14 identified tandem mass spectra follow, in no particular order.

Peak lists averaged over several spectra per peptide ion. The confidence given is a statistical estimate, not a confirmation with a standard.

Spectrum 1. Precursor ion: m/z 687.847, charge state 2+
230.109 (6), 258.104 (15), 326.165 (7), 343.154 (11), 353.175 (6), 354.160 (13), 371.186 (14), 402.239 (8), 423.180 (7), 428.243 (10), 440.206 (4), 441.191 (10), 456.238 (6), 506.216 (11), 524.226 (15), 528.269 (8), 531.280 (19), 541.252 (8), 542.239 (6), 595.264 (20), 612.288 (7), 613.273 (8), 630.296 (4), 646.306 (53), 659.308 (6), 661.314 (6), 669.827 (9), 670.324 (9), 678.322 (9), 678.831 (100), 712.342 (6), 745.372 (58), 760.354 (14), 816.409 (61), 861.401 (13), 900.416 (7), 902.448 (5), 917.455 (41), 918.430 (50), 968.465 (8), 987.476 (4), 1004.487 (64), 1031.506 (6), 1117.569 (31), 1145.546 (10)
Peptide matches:
  QEISTAVDELNR (high)
Matched intensity: 68% | Order taken from the database: Q1-E2, L10-R12
Peak annotations:
402.239	y3
531.280	y4
646.306	y5
745.372	y6
816.409	y7
917.455	y8
1004.487	y9
1117.569	y10
258.104	b2
371.186	b3
630.296	b6
353.175	b3-H2O
354.160	b3-NH3
440.206	b4-H2O
441.191	b4-NH3
541.252	b5-H2O
542.239	b5-NH3
612.288	b6-H2O
613.273	b6-NH3
712.342	b7-NH3
230.109	a2
678.831	precursor-H2O²⁺

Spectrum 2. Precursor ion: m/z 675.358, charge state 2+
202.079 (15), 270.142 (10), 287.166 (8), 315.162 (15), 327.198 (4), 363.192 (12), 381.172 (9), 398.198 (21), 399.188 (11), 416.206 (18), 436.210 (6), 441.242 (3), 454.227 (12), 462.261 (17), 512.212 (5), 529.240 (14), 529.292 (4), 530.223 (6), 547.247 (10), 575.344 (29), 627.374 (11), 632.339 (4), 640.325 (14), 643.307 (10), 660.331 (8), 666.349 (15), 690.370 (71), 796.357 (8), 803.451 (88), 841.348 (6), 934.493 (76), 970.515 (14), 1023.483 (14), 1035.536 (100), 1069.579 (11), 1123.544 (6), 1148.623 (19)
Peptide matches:
  SNITMLDIVSTR (high)
Matched intensity: 80% | Order taken from the database: S1-N2, S10-R12
Peak annotations:
363.192	y3
462.261	y4
575.344	y5
690.370	y6
803.451	y7
934.493	y8
1035.536	y9
1148.623	y10
202.079	b2
315.162	b3
416.206	b4
547.247	b5
660.331	b6
398.198	b4-H2O
399.188	b4-NH3
529.240	b5-H2O
530.223	b5-NH3
643.307	b6-NH3
287.166	a3
632.339	a6
666.349	precursor-H2O²⁺

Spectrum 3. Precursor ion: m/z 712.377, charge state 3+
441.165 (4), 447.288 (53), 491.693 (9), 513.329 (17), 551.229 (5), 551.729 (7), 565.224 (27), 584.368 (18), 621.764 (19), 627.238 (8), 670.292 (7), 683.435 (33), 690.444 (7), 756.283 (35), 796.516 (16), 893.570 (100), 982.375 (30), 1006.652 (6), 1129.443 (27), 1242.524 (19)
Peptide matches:
  SSHEWEPEFLPLVAPLVGK (high)
Matched intensity: 96% | Order taken from the database: S1-E4, P7-E8, P15-K19
Peak annotations:
513.329	y5
584.368	y6
683.435	y7
796.516	y8
893.570	y9
447.288	y9²⁺
1006.652	y10
441.165	b4
627.238	b5
756.283	b6
982.375	b8
491.693	b8²⁺
1129.443	b9
565.224	b9²⁺
1242.524	b10
621.764	b10²⁺
670.292	b11²⁺

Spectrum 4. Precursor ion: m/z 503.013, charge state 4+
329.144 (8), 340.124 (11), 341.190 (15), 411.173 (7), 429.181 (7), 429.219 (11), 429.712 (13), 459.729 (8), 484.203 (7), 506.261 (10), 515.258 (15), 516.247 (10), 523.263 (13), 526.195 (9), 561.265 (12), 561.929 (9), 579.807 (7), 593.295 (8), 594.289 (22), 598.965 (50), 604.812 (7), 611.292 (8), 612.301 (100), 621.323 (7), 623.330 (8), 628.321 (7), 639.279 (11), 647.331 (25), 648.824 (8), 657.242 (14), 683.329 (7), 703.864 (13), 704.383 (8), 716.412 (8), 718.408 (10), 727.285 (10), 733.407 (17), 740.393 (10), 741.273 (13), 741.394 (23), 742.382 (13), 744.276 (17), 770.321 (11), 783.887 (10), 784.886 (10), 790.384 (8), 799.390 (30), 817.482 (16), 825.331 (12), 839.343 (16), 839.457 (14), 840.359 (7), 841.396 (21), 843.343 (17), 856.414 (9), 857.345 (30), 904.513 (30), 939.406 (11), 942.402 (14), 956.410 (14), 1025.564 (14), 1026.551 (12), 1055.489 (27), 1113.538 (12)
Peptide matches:
  TLLDC[+57.0215]LHMSVVKPSSHGK (high)
Matched intensity: 37% | Order taken from the database: T1-L2, H7-M8, S9-V10, H16-K18
Peak annotations:
341.190	y3
515.258	y5
612.301	y6
740.393	y7
839.457	y8
1025.564	y10
647.331	y12²⁺
703.864	y13²⁺
783.887	y14²⁺
841.396	y15²⁺
561.265	y15³⁺
598.965	y16³⁺
594.289	y6-H2O
411.173	int. C[+57.0215]LH
526.195	int. DC[+57.0215]LH
1026.551	y10+i

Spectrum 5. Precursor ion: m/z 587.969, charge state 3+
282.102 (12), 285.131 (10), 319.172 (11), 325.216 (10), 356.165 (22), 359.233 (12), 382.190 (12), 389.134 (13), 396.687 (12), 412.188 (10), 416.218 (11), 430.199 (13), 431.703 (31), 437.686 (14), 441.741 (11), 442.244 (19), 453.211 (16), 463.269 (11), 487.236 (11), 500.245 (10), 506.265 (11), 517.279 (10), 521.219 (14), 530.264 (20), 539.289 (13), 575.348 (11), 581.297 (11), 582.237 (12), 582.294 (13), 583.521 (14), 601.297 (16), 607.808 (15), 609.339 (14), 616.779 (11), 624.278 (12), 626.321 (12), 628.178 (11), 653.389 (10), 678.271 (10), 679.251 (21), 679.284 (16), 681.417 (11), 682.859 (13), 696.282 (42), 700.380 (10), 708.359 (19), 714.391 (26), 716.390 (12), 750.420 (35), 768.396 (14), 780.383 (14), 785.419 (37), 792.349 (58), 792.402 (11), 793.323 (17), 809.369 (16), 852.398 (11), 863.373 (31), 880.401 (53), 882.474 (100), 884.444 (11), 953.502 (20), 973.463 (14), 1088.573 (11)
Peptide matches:
  QSLDHDIAPAIAHFLN (fairly high)
Matched intensity: 53% | Order taken from the database: Q1-D6, H13-N16
Peak annotations:
530.264	y4
601.297	y5
714.391	y6
785.419	y7
882.474	y8
441.741	y8²⁺
953.502	y9
696.282	b6
809.369	b7
880.401	b8
581.297	b11²⁺
768.396	y7-NH3
708.359	y13-H2O²⁺
678.271	b6-H2O
679.251	b6-NH3
792.349	b7-NH3
863.373	b8-NH3
431.703	b8-H2O²⁺
607.808	b12-H2O²⁺
852.398	a8
582.294	precursor-NH3³⁺
285.131	int. HF
356.165	int. AHF

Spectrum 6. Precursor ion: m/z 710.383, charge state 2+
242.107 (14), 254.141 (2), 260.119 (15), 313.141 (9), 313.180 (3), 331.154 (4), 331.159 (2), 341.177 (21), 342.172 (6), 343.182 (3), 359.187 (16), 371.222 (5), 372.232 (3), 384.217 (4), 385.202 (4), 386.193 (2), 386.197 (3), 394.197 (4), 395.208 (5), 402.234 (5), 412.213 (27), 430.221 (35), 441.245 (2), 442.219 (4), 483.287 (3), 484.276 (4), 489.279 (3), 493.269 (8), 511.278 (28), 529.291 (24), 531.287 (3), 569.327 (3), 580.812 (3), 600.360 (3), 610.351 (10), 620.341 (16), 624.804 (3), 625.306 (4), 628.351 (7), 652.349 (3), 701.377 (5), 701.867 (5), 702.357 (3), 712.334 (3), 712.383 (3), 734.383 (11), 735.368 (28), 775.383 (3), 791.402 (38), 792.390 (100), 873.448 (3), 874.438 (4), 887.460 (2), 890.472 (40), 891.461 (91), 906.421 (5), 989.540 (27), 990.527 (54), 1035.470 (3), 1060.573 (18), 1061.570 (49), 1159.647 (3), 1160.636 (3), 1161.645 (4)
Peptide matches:
  SATVAVVGN[+0.9840]NFLAR (fairly high)
Matched intensity: 71% | Order taken from the database: S1-T3, N10-R14
Peak annotations:
620.341	y5
735.368	y6
792.390	y7
891.461	y8
990.527	y9
1061.570	y10
531.287	y10²⁺
1160.636	y11
580.812	y11²⁺
260.119	b3
359.187	b4
430.221	b5
529.291	b6
628.351	b7
489.279	y4-NH3
775.383	y7-NH3
874.438	y8-NH3
242.107	b3-H2O
341.177	b4-H2O
412.213	b5-H2O
511.278	b6-H2O
610.351	b7-H2O
402.234	a5
600.360	a7
701.377	precursor-H2O²⁺
701.867	precursor-NH3²⁺
371.222	int. TVAV
372.232	int. TVAV+i
702.357	precursor-NH3²⁺+i
1161.645	y11+i

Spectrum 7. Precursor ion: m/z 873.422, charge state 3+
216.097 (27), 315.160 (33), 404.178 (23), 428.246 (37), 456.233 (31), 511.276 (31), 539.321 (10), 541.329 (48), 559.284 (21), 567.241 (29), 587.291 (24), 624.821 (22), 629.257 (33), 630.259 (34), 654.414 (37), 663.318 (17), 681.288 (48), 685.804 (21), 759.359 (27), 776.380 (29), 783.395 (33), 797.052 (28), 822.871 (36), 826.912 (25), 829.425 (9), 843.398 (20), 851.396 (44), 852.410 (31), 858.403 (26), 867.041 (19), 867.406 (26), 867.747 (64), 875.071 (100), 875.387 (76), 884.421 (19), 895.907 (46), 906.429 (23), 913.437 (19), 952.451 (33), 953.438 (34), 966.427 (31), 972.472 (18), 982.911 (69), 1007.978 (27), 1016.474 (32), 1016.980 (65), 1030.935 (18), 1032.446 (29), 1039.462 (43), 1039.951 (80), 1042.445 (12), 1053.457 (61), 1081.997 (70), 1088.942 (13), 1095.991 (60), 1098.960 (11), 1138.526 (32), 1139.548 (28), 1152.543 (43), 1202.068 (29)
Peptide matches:
  TNVLLLGDHIGDLGM[+15.9949]SDGLNYDNR (high)
Matched intensity: 52% | Order taken from the database: T1-N2, G7-D12, G14-M15, G18-L19, D22-R24
Peak annotations:
404.178	y3
567.241	y4
681.288	y5
851.396	y7
966.427	y8
1053.457	y9
629.257	y11²⁺
685.804	y12²⁺
982.911	y18²⁺
1039.462	y19²⁺
1095.991	y20²⁺
1152.543	y21²⁺
1202.068	y22²⁺
216.097	b2
315.160	b3
428.246	b4
541.329	b5
654.414	b6
624.821	b12²⁺
783.395	b15²⁺
826.912	b16²⁺
884.421	b17²⁺
776.380	y6-H2O
1030.935	y19-NH3²⁺
867.406	precursor-H2O³⁺
867.747	precursor-NH3³⁺
852.410	y7+i
1039.951	y19²⁺+i

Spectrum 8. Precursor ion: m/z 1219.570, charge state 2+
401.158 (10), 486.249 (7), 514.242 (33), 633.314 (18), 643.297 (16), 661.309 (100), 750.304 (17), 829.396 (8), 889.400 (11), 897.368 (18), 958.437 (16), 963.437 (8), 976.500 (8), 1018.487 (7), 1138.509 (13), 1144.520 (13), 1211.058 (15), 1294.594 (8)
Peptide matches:
  SPTDLFPAEWGVGAIFGEEC[+57.0215]QK (fairly high)
Matched intensity: 93% | Order taken from the database: S1-D4, P7-A8, G11-V12, G13-I15, G17-K22
Peak annotations:
750.304	y6
897.368	y7
1138.509	y10
1294.594	y12
889.400	y16²⁺
401.158	b4
514.242	b5
661.309	b6
829.396	b8
958.437	b9
1144.520	b10
643.297	b6-H2O
486.249	a5
633.314	a6
1211.058	precursor-NH3²⁺

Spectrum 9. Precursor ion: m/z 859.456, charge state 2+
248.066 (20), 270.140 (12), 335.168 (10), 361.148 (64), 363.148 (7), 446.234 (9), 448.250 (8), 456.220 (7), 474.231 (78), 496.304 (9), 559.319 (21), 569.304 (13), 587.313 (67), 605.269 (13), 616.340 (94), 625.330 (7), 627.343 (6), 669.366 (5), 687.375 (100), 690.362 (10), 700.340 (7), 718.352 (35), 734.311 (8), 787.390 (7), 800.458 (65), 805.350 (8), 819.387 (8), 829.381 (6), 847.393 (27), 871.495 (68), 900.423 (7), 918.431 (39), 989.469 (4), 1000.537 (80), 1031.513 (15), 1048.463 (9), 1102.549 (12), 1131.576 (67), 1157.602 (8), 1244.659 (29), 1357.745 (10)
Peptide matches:
  SC[+57.0215]ILLMEAIAPALGMK (high)
Matched intensity: 90% | Order taken from the database: S1-C2, P11-A12, G14-K16
Peak annotations:
335.168	y3
448.250	y4
616.340	y6
687.375	y7
800.458	y8
871.495	y9
1000.537	y10
1131.576	y11
1244.659	y12
1357.745	y13
248.066	b2
361.148	b3
474.231	b4
587.313	b5
718.352	b6
847.393	b7
918.431	b8
1031.513	b9
1102.549	b10
456.220	b4-H2O
569.304	b5-H2O
700.340	b6-H2O
829.381	b7-H2O
900.423	b8-H2O
446.234	a4
559.319	a5
690.362	a6
819.387	a7

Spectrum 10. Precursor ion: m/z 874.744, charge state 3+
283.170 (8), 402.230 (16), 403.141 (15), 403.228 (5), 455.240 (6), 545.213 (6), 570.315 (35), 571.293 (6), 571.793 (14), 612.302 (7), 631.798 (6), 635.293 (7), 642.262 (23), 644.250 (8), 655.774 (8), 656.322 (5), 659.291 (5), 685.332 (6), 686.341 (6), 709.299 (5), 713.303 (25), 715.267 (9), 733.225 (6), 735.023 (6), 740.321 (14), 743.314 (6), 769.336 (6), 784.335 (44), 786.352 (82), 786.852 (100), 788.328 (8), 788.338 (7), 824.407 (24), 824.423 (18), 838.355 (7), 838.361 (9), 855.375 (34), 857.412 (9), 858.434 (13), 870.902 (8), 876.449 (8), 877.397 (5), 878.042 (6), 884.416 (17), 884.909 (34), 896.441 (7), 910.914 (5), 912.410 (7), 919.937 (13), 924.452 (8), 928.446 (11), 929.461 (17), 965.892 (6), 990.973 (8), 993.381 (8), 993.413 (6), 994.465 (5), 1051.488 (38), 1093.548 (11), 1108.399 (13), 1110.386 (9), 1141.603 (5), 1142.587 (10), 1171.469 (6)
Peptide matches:
  SDAEPAAAAAPVPGTN[+0.9840]SDAAATDPAPGTK (fairly high)
Matched intensity: 59% | Order taken from the database: S1-E4, P5-A7, P11-V12, P13-G14, T15-A19, A21-T22, P24-A25, P26-K29
Peak annotations:
402.230	y4
570.315	y6
685.332	y7
857.412	y9
928.446	y10
709.299	y15²⁺
786.352	y17²⁺
884.416	y19²⁺
919.937	y20²⁺
990.973	y22²⁺
403.141	b4
642.262	b7
713.303	b8
784.335	b9
855.375	b10
1051.488	b12
910.914	y20-H2O²⁺
403.228	y4+i
786.852	y17²⁺+i
884.909	y19²⁺+i

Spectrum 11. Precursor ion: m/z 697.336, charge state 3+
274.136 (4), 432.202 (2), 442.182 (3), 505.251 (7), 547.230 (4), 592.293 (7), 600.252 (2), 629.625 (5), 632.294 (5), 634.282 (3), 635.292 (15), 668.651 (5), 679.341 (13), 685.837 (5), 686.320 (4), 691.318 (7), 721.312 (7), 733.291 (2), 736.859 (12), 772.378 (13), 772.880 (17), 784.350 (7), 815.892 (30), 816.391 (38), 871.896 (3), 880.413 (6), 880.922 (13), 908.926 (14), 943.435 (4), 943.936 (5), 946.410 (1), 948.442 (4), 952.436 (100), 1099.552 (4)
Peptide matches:
  SVSGESADGRPVNLSEGIC[+57.0215]R (high)
Matched intensity: 85% | Order taken from the database: S1-V2, G9-R10, P11-V12, N13-L14, G17-R20
Peak annotations:
505.251	y4
634.282	y5
721.312	y6
948.442	y8
679.341	y12²⁺
736.859	y13²⁺
772.378	y14²⁺
815.892	y15²⁺
880.413	y16²⁺
908.926	y17²⁺
952.436	y18²⁺
635.292	y18³⁺
274.136	b3
547.230	b6
733.291	b8
946.410	b10
816.391	y7-H2O
871.896	y16-NH3²⁺
943.435	y18-H2O²⁺
943.936	y18-NH3²⁺
442.182	b5-H2O
600.252	b7-H2O
691.318	precursor-H2O³⁺
772.880	y14²⁺+i

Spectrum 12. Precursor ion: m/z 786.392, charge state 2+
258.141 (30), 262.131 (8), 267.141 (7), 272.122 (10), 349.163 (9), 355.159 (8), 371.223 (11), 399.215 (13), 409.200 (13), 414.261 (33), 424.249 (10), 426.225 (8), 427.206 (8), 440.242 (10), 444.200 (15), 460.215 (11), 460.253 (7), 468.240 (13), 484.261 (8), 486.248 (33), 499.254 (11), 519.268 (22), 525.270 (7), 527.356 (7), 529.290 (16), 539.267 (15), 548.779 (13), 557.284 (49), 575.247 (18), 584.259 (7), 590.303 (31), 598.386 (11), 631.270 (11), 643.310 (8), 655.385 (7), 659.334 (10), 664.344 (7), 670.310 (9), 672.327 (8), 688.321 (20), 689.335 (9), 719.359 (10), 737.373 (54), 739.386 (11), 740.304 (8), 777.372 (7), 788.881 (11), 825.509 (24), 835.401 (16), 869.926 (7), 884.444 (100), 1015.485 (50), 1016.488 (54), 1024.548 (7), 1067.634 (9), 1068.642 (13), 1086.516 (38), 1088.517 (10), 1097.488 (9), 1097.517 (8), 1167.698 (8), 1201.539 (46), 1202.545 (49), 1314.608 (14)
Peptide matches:
  SGLLDAMFFAGLSDK (high)
Matched intensity: 64% | Order taken from the database: S1-L3, G11-L12, D14-K15
Peak annotations:
262.131	y2
349.163	y3
519.268	y5
590.303	y6
737.373	y7
884.444	y8
1015.485	y9
1086.516	y10
1201.539	y11
1314.608	y12
258.141	b3
371.223	b4
486.248	b5
557.284	b6
688.321	b7
835.401	b8
719.359	y7-H2O
468.240	b5-H2O
539.267	b6-H2O
670.310	b7-H2O
529.290	a6
777.372	precursor-H2O²⁺
399.215	int. GLLD
689.335	b7+i
1016.488	y9+i
1202.545	y11+i

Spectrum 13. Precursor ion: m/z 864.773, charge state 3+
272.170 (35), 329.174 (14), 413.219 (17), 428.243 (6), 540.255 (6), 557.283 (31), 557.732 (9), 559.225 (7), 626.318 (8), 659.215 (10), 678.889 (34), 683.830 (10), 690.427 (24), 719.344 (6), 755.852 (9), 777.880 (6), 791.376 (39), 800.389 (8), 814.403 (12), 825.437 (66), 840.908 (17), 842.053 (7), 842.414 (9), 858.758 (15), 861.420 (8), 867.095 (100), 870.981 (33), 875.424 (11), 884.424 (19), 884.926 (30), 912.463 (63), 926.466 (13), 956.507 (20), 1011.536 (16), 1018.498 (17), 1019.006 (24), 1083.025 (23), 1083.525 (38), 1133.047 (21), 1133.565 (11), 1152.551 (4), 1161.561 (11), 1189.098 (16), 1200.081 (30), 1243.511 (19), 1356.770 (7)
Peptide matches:
  TNLVEWAQSHLSSGAVSPELVDPR (fairly high)
Matched intensity: 57% | Order taken from the database: T1-N2, W6-A7, Q8-S12, S13-G14, P18-D22, P23-R24
Peak annotations:
272.170	y2
825.437	y7
413.219	y7²⁺
912.463	y8
1011.536	y9
1018.498	y19²⁺
1083.025	y20²⁺
1189.098	y22²⁺
329.174	b3
428.243	b4
557.283	b5
814.403	b7
683.830	b12²⁺
755.852	b14²⁺
791.376	b15²⁺
840.908	b16²⁺
884.424	b17²⁺
540.255	b5-NH3
875.424	b17-H2O²⁺
1152.551	b22-NH3²⁺
858.758	precursor-H2O³⁺
884.926	b17²⁺+i
1019.006	y19²⁺+i
1083.525	y20²⁺+i

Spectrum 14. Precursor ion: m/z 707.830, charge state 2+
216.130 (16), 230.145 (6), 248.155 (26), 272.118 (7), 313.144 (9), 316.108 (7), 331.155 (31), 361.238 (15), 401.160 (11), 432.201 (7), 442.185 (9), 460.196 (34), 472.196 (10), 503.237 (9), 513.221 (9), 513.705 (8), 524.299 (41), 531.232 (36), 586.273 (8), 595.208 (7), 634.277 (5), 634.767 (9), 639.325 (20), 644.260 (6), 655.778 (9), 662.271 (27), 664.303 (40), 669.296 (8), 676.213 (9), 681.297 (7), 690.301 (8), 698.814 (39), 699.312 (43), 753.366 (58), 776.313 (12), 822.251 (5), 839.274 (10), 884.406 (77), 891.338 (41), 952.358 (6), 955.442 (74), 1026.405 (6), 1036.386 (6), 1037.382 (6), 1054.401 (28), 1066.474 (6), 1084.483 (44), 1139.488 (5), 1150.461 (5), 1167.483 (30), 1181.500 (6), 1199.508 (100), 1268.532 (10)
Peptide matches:
  SKDEAMNDYITK (high)
Matched intensity: 90% | Order taken from the database: none
Peak annotations:
248.155	y2
361.238	y3
524.299	y4
639.325	y5
753.366	y6
884.406	y7
955.442	y8
1084.483	y9
1199.508	y10
664.303	y11²⁺
216.130	b2
331.155	b3
460.196	b4
531.232	b5
662.271	b6
776.313	b7
891.338	b8
1054.401	b9
1167.483	b10
1268.532	b11
634.767	b11²⁺
230.145	y2-H2O
1066.474	y9-H2O
1181.500	y10-H2O
313.144	b3-H2O
442.185	b4-H2O
513.221	b5-H2O
644.260	b6-H2O
1036.386	b9-H2O
1037.382	b9-NH3
1150.461	b10-NH3
432.201	a4
503.237	a5
634.277	a6
1026.405	a9
1139.488	a10
698.814	precursor-H2O²⁺
699.312	precursor-NH3²⁺
316.108	int. DEA

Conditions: organism=Zea mays. Frag. method: CID.